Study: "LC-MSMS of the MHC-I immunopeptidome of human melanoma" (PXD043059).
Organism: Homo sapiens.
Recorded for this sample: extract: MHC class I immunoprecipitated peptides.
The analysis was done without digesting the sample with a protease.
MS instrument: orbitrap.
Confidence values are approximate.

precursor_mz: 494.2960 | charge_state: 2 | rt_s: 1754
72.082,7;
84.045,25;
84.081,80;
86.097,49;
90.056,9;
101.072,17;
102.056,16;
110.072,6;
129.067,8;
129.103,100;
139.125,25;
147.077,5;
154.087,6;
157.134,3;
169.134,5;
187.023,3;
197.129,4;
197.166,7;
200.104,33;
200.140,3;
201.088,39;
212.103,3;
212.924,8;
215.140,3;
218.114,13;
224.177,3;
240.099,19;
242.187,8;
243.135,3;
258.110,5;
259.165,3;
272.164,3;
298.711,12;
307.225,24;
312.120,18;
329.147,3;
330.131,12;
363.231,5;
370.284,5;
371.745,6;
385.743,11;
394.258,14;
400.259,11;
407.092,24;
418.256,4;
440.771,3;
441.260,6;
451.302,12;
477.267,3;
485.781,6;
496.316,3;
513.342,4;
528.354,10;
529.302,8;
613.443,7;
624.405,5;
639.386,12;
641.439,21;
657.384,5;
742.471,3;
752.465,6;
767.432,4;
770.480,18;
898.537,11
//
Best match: KLKSAIEQA (prob. 0.99)
Chemical formula: C43H78N12O14; Intensity explained: 53%; Backbone bonds with an ion: 6 of 8; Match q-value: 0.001; Protein match: Folliculin-interacting protein 1 (FNIP1, Q8TF40); Residues: 365-373; Observed mass: 986.577 Da; Order taken from the database: K1-L2, S4-A5
Peak assignments: 90.056 (y1+) | 218.114 (y2+) | 242.187 (b2+) | 370.284 (b3+) | 528.354 (b5+) | 641.439 (b6+) | 770.480 (b7+) | 385.743 (b7++) | 898.537 (b8+) | 200.104 (y2-H2O+) | 201.088 (y2-NH3+) | 329.147 (y3-H2O+) | 330.131 (y3-NH3+) | 224.177 (b2-H2O+) | 624.405 (b6-NH3+) | 752.465 (b7-H2O+) | 440.771 (b8-H2O++) | 441.260 (b8-NH3++) | 613.443 (a6+) | 485.781 (p-NH3++) | 272.164 (internal-SAI) | 400.259 (internal-LKSA) | 84.045 (imm E-H2O) | 84.081 (imm K-NH3) | 86.097 (imm L/I) | 101.072 (imm Q) | 102.056 (imm E)